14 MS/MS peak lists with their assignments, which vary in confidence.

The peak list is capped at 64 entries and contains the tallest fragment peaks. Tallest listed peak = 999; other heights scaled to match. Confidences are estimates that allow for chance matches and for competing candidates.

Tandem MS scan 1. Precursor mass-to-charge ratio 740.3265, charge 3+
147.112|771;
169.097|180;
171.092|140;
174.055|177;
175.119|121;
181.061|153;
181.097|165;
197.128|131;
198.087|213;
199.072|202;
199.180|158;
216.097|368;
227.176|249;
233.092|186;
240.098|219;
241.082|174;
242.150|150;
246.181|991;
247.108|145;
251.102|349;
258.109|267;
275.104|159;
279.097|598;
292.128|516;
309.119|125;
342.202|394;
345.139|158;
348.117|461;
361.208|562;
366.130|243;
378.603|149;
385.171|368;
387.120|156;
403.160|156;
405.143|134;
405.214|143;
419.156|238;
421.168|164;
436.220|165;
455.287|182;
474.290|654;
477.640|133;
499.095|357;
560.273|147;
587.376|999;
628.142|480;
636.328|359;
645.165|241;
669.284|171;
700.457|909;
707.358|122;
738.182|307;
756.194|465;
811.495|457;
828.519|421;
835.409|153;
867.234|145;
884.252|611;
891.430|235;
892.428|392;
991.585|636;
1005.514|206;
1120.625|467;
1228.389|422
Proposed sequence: C[+119.0041]EM[+15.9949]EQQSQEYQILLDVK (40%)
Peak identities: 147.11: y1, 198.09: internal QS-18, 199.18: internal IL-28, 216.10: internal QS, 227.18: internal IL, 240.10: internal EQ-18, 242.15: internal QI, 246.18: y2, 258.11: internal EQ, 292.13: internal YQ, 342.20: internal LLD, 345.14: internal SQE, 361.21: y3, 403.16: internal QEY-18, 405.14: internal M[+15.9949]EQ, 405.21: internal YQI, 421.17: internal QEY, 455.29: internal ILLD, 474.29: y4, 499.10: b3, 587.38: y5, 628.14: b4, 700.46: y6, 738.18: b5-18, 756.19: b5, 811.50: y7-17, 828.52: y7, 867.23: b6-17, 884.25: b6, 991.59: y8, 1120.63: y9, 1228.39: b9

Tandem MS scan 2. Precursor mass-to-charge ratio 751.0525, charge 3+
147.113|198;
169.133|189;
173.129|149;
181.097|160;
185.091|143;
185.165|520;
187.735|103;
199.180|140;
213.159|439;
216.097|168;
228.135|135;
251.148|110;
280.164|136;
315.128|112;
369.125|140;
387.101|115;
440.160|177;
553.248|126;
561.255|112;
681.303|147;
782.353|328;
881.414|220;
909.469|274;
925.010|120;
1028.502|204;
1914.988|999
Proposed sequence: IVAPTVSQINAEFVTQLAC[+119.0041]K (40%)
Peak identities: 147.11: y1, 185.17: a2, 213.16: b2, 216.10: internal SQ, 228.14: internal IN, 315.13: internal NAE, 369.13: y2, 440.16: y3, 553.25: y4, 681.30: y5, 782.35: y6, 881.41: y7

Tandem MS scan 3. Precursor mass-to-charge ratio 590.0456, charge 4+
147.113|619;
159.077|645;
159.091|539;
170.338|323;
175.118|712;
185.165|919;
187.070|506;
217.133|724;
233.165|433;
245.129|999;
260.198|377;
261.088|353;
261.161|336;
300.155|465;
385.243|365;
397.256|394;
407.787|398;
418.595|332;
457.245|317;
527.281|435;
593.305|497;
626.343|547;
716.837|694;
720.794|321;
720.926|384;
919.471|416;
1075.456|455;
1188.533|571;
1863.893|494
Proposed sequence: LGEINVIGEPFLNVNC[+119.0041]EHIK (35%)
Peak identities: 147.11: y1, 260.20: y2, 300.16: b3, 397.26: y3, 527.28: b5, 626.34: b6, 716.84: y11^2, 1075.46: y8, 1188.53: y9

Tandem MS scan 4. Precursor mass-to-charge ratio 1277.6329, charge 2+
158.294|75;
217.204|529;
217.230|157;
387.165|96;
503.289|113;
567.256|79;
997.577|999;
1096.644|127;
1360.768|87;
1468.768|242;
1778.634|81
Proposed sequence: QFAGYQLYDNEEVPGGGIITGIGR (60%)
Peak identities: 387.17: b4-17, 503.29: y5, 567.26: b5, 997.58: y11, 1096.64: y12, 1468.77: y15

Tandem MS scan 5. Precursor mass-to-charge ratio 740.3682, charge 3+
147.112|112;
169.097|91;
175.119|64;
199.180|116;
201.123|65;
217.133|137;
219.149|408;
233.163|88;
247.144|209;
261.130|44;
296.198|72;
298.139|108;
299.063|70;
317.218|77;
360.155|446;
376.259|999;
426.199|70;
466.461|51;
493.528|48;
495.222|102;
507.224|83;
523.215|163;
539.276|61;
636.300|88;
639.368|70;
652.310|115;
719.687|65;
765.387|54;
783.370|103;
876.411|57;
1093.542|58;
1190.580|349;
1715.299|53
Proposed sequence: FVFPFDYLPAEQLC[+119.0041]IVAK (40%)
Peak identities: 147.11: y1, 201.12: y2-17, 219.15: a2, 247.14: b2, 298.14: internal PAE, 317.22: y3, 360.16: internal PFD, 426.20: internal PAEQ, 507.22: internal FPFD, 523.22: internal PFDY, 636.30: internal PFDYL, 652.31: y5, 765.39: y6, 1093.54: y9, 1190.58: y10

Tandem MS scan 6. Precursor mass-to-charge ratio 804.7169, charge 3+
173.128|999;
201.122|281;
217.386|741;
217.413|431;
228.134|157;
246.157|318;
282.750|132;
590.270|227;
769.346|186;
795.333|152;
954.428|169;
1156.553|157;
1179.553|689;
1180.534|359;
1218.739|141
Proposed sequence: SIDDAYEVLNLPQGQGPHDESK (60%)
Peak identities: 173.13: a2, 201.12: b2, 228.13: internal LN, 590.27: y11^2, 769.35: y7, 954.43: y9, 1179.55: y11

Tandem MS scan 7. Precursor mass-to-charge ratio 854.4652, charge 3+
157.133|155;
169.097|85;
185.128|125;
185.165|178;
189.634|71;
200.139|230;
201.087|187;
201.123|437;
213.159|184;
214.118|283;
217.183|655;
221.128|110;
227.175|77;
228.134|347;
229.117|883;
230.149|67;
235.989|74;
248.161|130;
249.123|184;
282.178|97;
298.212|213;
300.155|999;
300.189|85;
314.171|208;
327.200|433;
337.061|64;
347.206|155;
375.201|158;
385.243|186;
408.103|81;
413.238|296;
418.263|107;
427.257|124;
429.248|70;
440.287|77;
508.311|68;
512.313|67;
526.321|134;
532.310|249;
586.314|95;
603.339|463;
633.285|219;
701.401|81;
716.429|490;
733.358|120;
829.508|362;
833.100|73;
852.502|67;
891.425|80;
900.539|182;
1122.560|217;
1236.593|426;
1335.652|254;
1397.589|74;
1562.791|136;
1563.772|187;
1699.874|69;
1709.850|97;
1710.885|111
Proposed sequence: VEAILVNIFGGIVNC[+119.0041]AIIANGITK (40%)
Peak identities: 157.13: internal AI-28, 185.13: internal AI, 185.17: internal LV-28, 200.14: internal NI-28, 201.09: internal EA, 201.12: a2, 213.16: internal LV, 214.12: internal VN, 227.18: internal IL, 228.13: internal NI, 229.12: b2, 230.15: y2-18, 248.16: y2, 298.21: internal AIL, 300.16: b3, 314.17: internal EAI, 327.20: internal LVN, 337.06: internal NC[+119.0041], 375.20: internal NIF, 385.24: a4, 413.24: b4, 418.26: y4, 440.29: internal ILVN, 508.31: b5-18, 526.32: b5, 532.31: y5, 586.31: y6-17, 603.34: y6, 716.43: y7, 829.51: y8, 852.50: b8, 900.54: y9, 1122.56: y10, 1236.59: y11, 1335.65: y12, 1562.79: y15, 1709.85: y16

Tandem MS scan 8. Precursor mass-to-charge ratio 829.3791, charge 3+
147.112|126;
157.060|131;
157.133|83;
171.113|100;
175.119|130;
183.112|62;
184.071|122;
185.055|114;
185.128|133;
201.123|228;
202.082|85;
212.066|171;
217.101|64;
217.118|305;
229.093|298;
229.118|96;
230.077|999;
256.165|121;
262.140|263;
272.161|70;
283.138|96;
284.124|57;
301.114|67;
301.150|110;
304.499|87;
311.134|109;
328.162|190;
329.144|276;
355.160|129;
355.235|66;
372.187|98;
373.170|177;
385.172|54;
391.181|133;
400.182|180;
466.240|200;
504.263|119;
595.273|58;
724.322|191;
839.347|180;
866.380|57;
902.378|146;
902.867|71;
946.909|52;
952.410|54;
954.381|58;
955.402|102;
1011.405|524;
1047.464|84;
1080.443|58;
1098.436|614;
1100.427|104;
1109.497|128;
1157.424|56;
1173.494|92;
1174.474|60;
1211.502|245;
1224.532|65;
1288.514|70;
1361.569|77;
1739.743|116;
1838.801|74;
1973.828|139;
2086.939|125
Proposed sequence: NN(+0.98)VAIAVTYNHDGSYSM(+15.99)QIEDK (35%) / N(+0.98)NVAIAVTYNHDGSYSM(+15.99)QIEDK (30%) / NNVAIAVTYN(+0.98)HDGSYSM(+15.99)QIEDK (20%) / NNVAIAVTYNHDGSYSM(+15.99)QIEDK via the M+1 peak (5%)
Peak identities for the first candidate: 147.11: y1, 202.08: a2, 212.07: b2-18, 230.08: b2, 256.17: internal AIA, 262.14: y2, 272.16: internal AVT, 301.15: a3, 311.13: b3-18, 329.14: b3, 355.24: internal VAIA, 372.19: a4, 373.17: y3-18, 391.18: y3, 400.18: b4, 504.26: y4, 866.38: y7, 902.38: y15^2, 1173.49: y10, 1224.53: y11-64, 1288.51: y11, 1739.74: y15-64, 1838.80: y16-64, 1973.83: y17, 2086.94: y18

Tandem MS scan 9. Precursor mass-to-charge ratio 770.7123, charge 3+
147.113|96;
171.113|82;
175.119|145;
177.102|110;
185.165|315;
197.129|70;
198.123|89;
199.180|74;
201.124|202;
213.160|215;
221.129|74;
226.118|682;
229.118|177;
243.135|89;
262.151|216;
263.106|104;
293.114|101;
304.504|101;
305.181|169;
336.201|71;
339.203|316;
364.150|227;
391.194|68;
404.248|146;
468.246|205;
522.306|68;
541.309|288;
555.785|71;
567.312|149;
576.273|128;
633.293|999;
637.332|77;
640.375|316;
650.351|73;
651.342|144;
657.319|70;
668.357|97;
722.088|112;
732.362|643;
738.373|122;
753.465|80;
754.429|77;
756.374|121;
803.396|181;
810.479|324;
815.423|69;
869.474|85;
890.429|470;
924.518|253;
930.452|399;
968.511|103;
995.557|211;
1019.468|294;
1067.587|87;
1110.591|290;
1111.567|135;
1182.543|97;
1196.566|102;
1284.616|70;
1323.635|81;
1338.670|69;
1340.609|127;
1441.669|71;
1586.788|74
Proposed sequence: LGSFESVHLGSPC[+119.0041]LLEALYR (35%)
Peak identities: 171.11: b2, 175.12: y1, 522.31: y4, 633.29: y10-18^2, 651.34: y5, 930.45: b17^2, 1196.57: y9, 1340.61: y11

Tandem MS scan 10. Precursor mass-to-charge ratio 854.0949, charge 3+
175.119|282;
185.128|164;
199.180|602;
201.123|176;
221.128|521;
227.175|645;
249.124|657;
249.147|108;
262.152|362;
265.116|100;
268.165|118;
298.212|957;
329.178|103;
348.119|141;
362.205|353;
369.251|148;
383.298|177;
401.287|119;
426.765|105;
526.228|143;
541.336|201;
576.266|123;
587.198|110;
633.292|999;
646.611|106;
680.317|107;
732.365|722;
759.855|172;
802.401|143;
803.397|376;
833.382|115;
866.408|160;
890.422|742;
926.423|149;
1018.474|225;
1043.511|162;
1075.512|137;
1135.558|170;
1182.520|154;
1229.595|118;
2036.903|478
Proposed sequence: LIALLANGEFHSGEQ(+0.98)LGETLGM(+15.99)SR (80%)
Peak identities: 175.12: y1, 199.18: a2, 227.18: b2, 262.15: y2, 298.21: b3, 369.25: internal ALLA, 759.86: y14^2, 833.38: y15^2, 866.41: y8, 926.42: y17^2, 1075.51: y20^2, 2036.90: y19

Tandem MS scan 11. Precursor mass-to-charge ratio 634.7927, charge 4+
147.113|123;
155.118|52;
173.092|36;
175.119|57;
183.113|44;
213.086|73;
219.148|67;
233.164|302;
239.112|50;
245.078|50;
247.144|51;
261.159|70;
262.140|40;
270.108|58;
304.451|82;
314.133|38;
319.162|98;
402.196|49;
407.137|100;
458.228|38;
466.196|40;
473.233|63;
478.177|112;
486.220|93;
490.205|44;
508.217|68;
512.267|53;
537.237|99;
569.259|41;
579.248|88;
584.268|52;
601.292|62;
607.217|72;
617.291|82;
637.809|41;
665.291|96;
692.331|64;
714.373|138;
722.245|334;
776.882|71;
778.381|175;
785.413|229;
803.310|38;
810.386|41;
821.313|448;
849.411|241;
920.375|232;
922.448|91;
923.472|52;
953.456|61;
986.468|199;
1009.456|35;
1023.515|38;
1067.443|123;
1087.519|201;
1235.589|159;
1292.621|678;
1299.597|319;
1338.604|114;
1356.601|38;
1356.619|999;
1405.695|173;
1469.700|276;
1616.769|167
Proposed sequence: C[+119.0041]LAAEDVVFIGPDTHAIQAM[+15.9949]GDK (40%)
Peak identities: 147.11: y1, 213.09: internal PD, 219.15: internal VF-28, 233.16: internal FI-28, 239.11: internal TH, 245.08: internal ED, 247.14: internal VF, 261.16: internal FI, 262.14: y2, 270.11: internal GPD, 314.13: internal PDT, 319.16: y3, 402.20: y4-64, 407.14: b3, 466.20: y4, 473.23: y5-64, 478.18: b4, 537.24: y5, 601.29: y6-64, 607.22: b5, 665.29: y6, 714.37: y7-64, 722.25: b6, 778.38: y7, 785.41: y8-64, 803.31: b7-18, 821.31: b7, 849.41: y8, 920.38: b8, 986.47: y9, 1023.52: y10-64, 1067.44: b9, 1087.52: y10, 1292.62: y13-64, 1299.60: y12, 1338.60: y13-18, 1356.62: y13, 1405.70: y14-64, 1469.70: y14, 1616.77: y15

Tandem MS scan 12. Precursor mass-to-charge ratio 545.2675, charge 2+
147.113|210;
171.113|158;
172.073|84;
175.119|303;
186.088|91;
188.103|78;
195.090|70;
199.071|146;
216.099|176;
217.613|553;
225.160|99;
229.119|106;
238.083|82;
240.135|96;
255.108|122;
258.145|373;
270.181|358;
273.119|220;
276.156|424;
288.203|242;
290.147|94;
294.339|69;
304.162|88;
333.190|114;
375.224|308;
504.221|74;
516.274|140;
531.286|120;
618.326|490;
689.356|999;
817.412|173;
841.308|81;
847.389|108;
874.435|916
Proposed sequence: NGTAQTPSASR (95%)
Cleavages seen: 5 of 10 | Cleavage: one end was not made by the enzyme
Peak identities: 172.07: b2, 175.12: y1, 255.11: b3-18, 273.12: b3, 333.19: y3, 618.33: y6, 817.41: y8

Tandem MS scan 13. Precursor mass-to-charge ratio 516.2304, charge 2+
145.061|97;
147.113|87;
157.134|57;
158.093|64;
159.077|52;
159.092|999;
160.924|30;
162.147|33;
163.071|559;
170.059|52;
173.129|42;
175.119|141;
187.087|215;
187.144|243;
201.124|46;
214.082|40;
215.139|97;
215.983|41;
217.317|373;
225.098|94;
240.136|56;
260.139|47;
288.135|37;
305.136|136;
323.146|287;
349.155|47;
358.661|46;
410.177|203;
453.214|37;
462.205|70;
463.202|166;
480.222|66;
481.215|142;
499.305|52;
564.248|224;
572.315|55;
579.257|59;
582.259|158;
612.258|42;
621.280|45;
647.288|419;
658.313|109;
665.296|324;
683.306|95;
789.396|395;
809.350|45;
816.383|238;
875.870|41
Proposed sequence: NAHSATTWSG (99%)
Cleavages seen: 6 of 9 | Cleavage: one end was not made by the enzyme
Peak identities: 145.06: y2-18, 158.09: a2, 159.08: internal SA, 159.09: immonium W, 163.07: y2, 225.10: internal HS, 260.14: internal TW-28, 288.14: internal TW, 305.14: b3-18, 323.15: b3, 349.16: y3, 410.18: b4, 463.20: b5-18, 481.22: b5, 564.25: b6-18, 582.26: b6, 665.30: b7-18, 683.31: b7

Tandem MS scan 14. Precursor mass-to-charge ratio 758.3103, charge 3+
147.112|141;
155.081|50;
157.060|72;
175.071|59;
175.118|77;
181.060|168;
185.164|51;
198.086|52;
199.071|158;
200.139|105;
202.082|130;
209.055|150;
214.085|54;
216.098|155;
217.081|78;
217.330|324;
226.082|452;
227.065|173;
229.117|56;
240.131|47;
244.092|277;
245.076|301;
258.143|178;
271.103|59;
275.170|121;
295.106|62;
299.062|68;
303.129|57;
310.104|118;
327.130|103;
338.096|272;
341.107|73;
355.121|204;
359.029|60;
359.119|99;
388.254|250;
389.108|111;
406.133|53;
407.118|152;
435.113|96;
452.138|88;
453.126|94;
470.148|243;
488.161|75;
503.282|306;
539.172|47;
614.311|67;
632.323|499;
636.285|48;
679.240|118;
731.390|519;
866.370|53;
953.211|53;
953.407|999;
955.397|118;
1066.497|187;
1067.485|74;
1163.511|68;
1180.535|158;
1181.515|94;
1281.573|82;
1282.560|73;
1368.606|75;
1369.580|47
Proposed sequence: ENEDENSSSTNLC[+119.0041]VEDLQK (40%)
Peak identities: 147.11: y1, 157.06: internal SS-18, 175.07: internal SS, 202.08: internal NS, 216.10: a2, 217.08: internal ED-28, 226.08: b2-18, 227.07: b2-17, 229.12: internal VE, 244.09: b2, 245.08: internal ED, 258.14: y2-17, 275.17: y2, 303.13: internal STN, 341.11: internal NED-18, 355.12: b3-18, 359.12: internal NED, 388.25: y3, 470.15: b4-18, 488.16: b4, 503.28: y4, 614.31: y5-18, 632.32: y5, 731.39: y6, 953.41: y7, 1066.50: y8, 1163.51: y9-17, 1180.54: y9, 1281.57: y10, 1368.61: y11

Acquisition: The origin of the sample is Homo sapiens. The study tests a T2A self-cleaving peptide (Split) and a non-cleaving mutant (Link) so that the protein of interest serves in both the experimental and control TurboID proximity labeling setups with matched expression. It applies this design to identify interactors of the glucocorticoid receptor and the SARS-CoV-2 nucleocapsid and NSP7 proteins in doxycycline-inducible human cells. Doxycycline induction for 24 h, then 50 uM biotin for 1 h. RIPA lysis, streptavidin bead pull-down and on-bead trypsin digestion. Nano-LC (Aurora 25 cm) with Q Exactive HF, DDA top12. Protein cleavage by trypsin. The mass spectrometer used for acquisition was Q Exactive HF. Fragment peaks have been charge-reduced to 1+ wherever their charge could be determined.